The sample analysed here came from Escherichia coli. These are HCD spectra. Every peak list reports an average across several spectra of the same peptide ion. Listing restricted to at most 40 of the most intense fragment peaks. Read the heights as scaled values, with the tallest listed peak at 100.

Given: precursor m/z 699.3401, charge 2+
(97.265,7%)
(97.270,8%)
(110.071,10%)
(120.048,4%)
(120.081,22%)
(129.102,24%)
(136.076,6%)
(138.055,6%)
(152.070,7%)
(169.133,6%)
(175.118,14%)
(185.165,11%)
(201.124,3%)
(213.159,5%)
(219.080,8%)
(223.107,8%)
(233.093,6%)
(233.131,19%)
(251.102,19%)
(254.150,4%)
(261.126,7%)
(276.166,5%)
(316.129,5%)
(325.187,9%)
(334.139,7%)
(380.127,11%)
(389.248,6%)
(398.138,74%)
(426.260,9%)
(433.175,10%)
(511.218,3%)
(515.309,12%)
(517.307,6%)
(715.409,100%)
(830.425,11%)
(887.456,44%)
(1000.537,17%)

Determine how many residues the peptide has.
Residue count: 13.

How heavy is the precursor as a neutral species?
That works out to 1396.666 Da: (m/z − 1.00728) × 2.

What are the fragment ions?
- y1, 175.12
- y2, 276.17
- y3, 389.25
- y5, 517.31
- y7, 715.41
- y8, 830.43
- y9, 887.46
- y10, 1000.54
- b2, 251.10
- b3, 398.14
- b4, 511.22
- b2-H2O, 233.09
- b3-CH4SO, 334.14
- b3-H2O, 380.13
- a1, 152.07
- a2, 223.11
- int(AM[Oxidation]), 219.08
- int(M[Oxidation]I-CO), 233.13
- int(M[Oxidation]I), 261.13
- int(M[Oxidation]IGD), 433.18
- immonium Y, 136.08

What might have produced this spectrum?
Y[Oxidation]AM[Oxidation]IGDPTGALTR
Match probability: 0.99

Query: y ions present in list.
y1, y2, y3, y5, y7, y8, y9 and y10.